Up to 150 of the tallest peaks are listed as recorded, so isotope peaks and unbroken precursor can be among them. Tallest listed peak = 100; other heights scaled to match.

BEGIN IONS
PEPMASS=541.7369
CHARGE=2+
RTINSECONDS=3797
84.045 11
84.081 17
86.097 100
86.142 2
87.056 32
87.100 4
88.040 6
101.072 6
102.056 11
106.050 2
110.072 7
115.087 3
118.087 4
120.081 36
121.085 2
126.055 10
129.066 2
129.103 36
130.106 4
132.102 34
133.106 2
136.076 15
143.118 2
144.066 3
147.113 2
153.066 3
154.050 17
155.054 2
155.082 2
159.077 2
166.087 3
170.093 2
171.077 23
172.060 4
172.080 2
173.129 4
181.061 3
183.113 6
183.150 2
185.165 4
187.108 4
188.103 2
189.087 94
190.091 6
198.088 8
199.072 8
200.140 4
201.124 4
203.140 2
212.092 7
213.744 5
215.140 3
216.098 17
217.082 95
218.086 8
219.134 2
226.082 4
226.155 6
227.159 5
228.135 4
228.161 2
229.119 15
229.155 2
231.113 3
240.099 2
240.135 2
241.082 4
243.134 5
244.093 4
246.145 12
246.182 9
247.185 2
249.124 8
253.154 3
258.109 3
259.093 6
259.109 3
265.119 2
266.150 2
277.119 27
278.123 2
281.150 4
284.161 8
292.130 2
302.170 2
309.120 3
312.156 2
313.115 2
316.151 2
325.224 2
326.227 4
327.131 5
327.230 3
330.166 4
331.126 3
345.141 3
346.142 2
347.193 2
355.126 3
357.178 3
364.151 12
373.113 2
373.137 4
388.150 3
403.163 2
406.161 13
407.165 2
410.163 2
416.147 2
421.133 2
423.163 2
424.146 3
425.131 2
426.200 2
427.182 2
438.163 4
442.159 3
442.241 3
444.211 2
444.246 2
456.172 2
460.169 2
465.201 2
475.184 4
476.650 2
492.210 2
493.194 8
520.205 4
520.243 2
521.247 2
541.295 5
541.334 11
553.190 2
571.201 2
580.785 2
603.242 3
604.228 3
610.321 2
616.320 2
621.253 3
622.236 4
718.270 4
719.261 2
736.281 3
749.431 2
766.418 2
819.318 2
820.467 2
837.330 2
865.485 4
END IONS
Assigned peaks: 84.045 = Imm-E-H2O, 86.097 = Imm-L/I, 87.056 = Imm-N, 87.100 = Imm-L/I+i, 102.056 = Imm-E, 120.081 = Imm-F, 121.085 = Imm-F+i, 132.102 = y1, 133.106 = y1+i, 188.103 = internal NT-CO, 189.087 = a2, 190.091 = a2+i, 198.088 = internal NT-H2O, 199.072 = b2-H2O, 216.098 = internal NT, 217.082 = b2, 218.086 = b2+i, 226.082 = internal EN-H2O, 228.135 = y2-H2O, 229.119 = y2-NH3, 241.082 = internal EE-H2O, 244.093 = internal EN, 246.145 = y2, 249.124 = internal EF-CO, 259.093 = internal EE, 259.109 = internal EF-H2O, 277.119 = internal EF, 278.123 = internal EF+i, 327.131 = internal ENT-H2O, 330.166 = y3-NH3, 345.141 = internal ENT, 347.193 = y3, 355.126 = internal EEN-H2O, 364.151 = b3, 373.137 = internal EEN, 388.150 = internal EFE-H2O, 406.161 = internal EFE, 407.165 = internal EFE+i, 444.211 = y4-NH3, 465.201 = a4, 475.184 = b4-H2O, 493.194 = b4, 520.205 = internal FEEN, 604.228 = b5-H2O, 622.236 = b5, 718.270 = b6-H2O, 736.281 = b6, 819.318 = b7-H2O, 837.330 = b7
Top hit: SEFEENTNL (almost certain, 99%)
PTMs: none
Explained intensity: 61%
Cleavages seen: 7 of 8
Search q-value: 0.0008
Organism: Homo sapiens
Neutral mass: 1081.459 Da

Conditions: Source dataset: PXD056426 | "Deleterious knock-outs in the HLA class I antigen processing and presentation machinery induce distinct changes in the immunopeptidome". The sample derives from Homo sapiens. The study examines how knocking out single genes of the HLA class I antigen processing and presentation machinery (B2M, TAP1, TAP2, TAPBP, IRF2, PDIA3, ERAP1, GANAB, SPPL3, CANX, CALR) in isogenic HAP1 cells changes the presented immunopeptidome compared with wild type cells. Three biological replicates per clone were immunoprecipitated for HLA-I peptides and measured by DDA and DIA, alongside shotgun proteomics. Conditions of this sample: strain: HAP1; material: cultured cells; extract: HLA class I immunopeptides (W6/32 immunoprecipitation). Digestion enzyme: none used. Instrument and fragmentation method: Q Exactive HF, HCD.